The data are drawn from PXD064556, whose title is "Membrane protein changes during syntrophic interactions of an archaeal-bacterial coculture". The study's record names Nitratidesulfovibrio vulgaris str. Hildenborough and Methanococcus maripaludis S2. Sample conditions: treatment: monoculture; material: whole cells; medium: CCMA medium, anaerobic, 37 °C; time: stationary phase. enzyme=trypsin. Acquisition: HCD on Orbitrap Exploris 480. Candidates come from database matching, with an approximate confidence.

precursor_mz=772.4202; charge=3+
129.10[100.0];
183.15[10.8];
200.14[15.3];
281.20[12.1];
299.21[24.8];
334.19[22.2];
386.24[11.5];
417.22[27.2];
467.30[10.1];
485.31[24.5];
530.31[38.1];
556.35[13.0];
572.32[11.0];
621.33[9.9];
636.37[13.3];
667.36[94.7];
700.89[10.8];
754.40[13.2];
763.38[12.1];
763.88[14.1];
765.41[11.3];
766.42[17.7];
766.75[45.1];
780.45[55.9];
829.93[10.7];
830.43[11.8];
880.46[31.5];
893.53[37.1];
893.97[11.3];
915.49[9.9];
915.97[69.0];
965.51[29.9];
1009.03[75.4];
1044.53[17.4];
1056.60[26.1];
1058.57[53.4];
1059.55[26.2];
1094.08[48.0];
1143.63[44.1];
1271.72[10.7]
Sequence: KAVSVATEEEKSYLIHIQNR, confident
Molecular formula: C101H167N29O33 | Explained intensity: 83% | Bond coverage: 17 of 19 | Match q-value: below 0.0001 | Organism: Methanococcus maripaludis | Observed mass: 2314.239 Da | Residues the ladder does not order: Q18-R20
Annotated peaks: b2+ (200.14), b3-H2O+ (281.20), b3+ (299.21), y5++ (334.19), b4+ (386.24), y3+ (417.22), b5-H2O+ (467.30), b5+ (485.31), y4+ (530.31), b6+ (556.35), y9++ (572.32), b12-H2O++ (621.33), y10++ (636.37), y5+ (667.36), y11++ (700.89), y12++ (765.41), precursor-H2O+++ (766.42), precursor-NH3+++ (766.75), y6+ (780.45), y13++ (829.93), y13++ M+1 (830.43), y14++ (880.46), y7+ (893.53), b9+ (915.49), y15++ (915.97), y16++ (965.51), y17++ (1009.03), b10+ (1044.53), y8+ (1056.60), y18++ (1058.57), y19++ (1094.08), y9+ (1143.63), y10+ (1271.72)